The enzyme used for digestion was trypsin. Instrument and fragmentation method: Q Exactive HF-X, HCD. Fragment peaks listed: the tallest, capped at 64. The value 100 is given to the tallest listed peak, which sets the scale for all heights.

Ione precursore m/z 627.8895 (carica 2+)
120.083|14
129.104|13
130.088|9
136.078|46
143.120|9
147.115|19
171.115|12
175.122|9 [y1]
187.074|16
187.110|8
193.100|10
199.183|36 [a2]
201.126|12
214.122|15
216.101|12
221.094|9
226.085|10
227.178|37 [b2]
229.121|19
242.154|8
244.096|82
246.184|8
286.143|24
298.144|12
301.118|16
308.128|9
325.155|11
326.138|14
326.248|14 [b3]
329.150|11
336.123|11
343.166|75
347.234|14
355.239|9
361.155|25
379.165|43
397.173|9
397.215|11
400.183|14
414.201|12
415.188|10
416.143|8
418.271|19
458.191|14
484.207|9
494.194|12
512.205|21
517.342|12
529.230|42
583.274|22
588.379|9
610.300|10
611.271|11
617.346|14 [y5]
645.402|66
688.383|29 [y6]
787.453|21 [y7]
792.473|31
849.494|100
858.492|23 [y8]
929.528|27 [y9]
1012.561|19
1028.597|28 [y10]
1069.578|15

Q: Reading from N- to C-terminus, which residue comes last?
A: R, that is, arginine.

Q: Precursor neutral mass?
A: 1253.764 Da. Working: subtract the proton mass 1.00728 from the m/z, then multiply by 2.

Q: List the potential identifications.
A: IIVAAVASNIQR
Probability correct: 99%
Also possible: none in contention

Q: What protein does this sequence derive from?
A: Ribonuclease J (KII88_04540, A0AB35FZ34, Leuconostoc gelidum), residues 224 to 235 (not unique: other genes encoding it, 2).

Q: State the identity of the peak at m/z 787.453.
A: The peak at m/z 787.453 is the ion y7, which here means the last 7 residues (VASNIQR), charge 1+.

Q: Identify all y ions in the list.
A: y1, y5, y6, y7, y8, y9 and y10.